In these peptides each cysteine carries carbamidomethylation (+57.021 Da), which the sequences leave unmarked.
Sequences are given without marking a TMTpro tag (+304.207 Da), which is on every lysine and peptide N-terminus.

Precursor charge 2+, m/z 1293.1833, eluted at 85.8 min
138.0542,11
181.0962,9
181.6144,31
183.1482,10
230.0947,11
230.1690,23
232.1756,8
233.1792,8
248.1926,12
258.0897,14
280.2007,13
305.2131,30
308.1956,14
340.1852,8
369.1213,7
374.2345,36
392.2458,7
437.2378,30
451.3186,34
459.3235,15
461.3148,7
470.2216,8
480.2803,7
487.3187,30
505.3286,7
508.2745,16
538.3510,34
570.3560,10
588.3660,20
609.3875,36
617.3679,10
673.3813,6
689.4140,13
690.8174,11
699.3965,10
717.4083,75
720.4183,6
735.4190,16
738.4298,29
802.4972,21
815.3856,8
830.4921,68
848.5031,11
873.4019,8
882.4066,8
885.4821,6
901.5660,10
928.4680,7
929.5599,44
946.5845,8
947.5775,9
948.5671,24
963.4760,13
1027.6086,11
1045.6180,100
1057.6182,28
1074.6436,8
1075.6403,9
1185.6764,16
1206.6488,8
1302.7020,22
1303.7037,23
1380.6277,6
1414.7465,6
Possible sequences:
#1 SLT[Phospho]ELVQQPCPPIEASK 0.70
#2 S[Phospho]LTELVQQPCPPIEASK 0.30
Taxon: Homo sapiens
Annotated peaks (best match): 451.3186 y1, 538.3510 y2, 609.3875 y3, 738.4298 y4, 948.5671 y6, 1045.6180 y7, 1302.7020 y9, 392.2458 b1, 505.3286 b2, 815.3856 b4, 928.4680 b5, 720.4183 y4-H2O, 1027.6086 y7-H2O, 487.3187 b2-H2O, 588.3660 b3-H3PO4, 717.4083 b4-H3PO4, 830.4921 b5-H3PO4, 929.5599 b6-H3PO4, 1057.6182 b7-H3PO4, 1185.6764 b8-H3PO4, 230.0947 int PC-CO, 258.0897 int PC, 308.1956 int PPI, 340.1852 int PIE, 437.2378 int PPIE, 508.2745 int PPIEA, 305.2131 tag ion, 1303.7037 y9 isotope

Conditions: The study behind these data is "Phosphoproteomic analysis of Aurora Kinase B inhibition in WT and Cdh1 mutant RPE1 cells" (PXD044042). Organism(s): Homo sapiens. Sample details: strain: RPE1; material: cells; tmt mix: wild type and Cdh1 mutant, barasertib and untreated. Digestion was done with trypsin. Instrument used: Orbitrap Eclipse. Fragmentation used: HCD.